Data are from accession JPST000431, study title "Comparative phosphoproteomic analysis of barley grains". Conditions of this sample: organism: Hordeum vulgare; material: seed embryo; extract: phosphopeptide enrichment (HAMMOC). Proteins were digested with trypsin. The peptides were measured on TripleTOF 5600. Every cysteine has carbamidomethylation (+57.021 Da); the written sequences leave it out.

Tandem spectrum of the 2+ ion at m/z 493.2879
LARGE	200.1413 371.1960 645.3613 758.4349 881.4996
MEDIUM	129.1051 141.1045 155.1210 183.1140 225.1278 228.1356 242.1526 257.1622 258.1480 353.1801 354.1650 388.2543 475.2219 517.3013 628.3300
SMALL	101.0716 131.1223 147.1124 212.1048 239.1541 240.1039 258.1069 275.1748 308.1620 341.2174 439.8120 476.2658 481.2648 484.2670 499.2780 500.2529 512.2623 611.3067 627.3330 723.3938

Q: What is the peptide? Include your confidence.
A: NILQELQK [almost certain, 99%]

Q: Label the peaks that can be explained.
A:
101.0716: imm Q
147.1124: y1
200.1413: a2
228.1356: b2
242.1526: internal LQ
257.1622: y2-H2O
258.1069: internal QE
258.1480: y2-NH3
275.1748: y2
341.2174: b3
353.1801: internal LQE-H2O
371.1960: internal LQE
388.2543: y3
499.2780: y4-H2O
517.3013: y4
628.3300: y5-NH3
645.3613: y5
758.4349: y6

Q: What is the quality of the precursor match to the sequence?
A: Theoretical m/z 493.2875; mass error +0.9 ppm.